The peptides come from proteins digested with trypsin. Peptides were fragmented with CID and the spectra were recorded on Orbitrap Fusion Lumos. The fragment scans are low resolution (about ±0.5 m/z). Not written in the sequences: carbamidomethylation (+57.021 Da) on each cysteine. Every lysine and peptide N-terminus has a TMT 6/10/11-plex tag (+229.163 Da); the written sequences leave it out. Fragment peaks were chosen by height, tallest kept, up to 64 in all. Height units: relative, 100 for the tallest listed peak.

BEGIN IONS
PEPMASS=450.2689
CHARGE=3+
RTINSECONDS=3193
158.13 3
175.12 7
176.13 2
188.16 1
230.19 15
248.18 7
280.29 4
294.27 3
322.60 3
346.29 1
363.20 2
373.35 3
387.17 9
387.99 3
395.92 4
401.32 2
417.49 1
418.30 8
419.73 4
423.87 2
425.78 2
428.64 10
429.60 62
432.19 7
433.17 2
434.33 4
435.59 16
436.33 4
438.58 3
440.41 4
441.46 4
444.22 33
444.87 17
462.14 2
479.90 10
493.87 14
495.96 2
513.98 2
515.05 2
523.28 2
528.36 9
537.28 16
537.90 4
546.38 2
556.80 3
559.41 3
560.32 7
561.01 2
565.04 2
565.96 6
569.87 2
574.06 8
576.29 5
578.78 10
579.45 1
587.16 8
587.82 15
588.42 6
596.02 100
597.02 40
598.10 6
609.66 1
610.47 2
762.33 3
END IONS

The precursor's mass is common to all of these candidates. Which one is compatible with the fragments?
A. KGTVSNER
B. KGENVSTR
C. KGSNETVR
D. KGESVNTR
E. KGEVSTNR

B, i.e. KGENVSTR.

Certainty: 99%
Assignments:
158.13	y1-NH3
175.12	y1
363.20	y3
387.17	b3 2+
493.87	b5 2+
528.36	b6-H2O 2+
537.28	b6 2+
576.29	y5
578.78	b7-H2O 2+
587.82	b7 2+
762.33	y7